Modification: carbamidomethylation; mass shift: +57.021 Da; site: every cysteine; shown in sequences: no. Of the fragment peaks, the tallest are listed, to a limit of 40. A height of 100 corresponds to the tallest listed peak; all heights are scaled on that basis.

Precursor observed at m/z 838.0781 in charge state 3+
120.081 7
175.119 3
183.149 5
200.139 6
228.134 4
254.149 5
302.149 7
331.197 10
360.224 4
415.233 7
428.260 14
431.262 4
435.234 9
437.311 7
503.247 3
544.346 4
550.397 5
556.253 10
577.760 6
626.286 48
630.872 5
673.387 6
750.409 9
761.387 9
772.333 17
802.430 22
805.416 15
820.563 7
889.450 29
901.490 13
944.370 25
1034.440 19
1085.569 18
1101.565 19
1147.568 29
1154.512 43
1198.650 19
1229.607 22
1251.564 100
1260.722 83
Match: NFGIGGDGVIFALPPIGDTDYSMR, 90%
Formula: C113H170N28O35S
Monoisotopic mass: 2511.2104 Da
Precursor mass error: +0.8 ppm
Explained intensity: 44%
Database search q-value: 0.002
Source protein: diaminopimelate epimerase (PPAR00522_LOCUS17895, A0A7S0VFM3)
Position in protein: 65-88
Observed mass: 2511.212 Da
Stretches of unproven order: N1-L13, P15-I16, G17-D18, T19-D20, Y21-M23
Peaks accounted for: 175.119 y1, 556.253 y4, 772.333 y6, 944.370 y8, 1154.512 y10, 577.760 y10++, 1251.564 y11, 626.286 y11++, 889.450 y16-NH3++, 228.134 int(GIG), 360.224 int(VIF), 431.262 int(VIFA), 120.081 imm F

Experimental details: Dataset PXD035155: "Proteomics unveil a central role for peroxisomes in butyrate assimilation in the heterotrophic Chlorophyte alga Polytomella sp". The sample derives from Polytomella sp. SAG 198.80. Experimental condition: strain: SAG 198.80; material: cells; medium: HBP medium with butyrate (1 gC/L); time: exponential growth phase. The digesting enzyme was trypsin. Spectra from Q Exactive HF.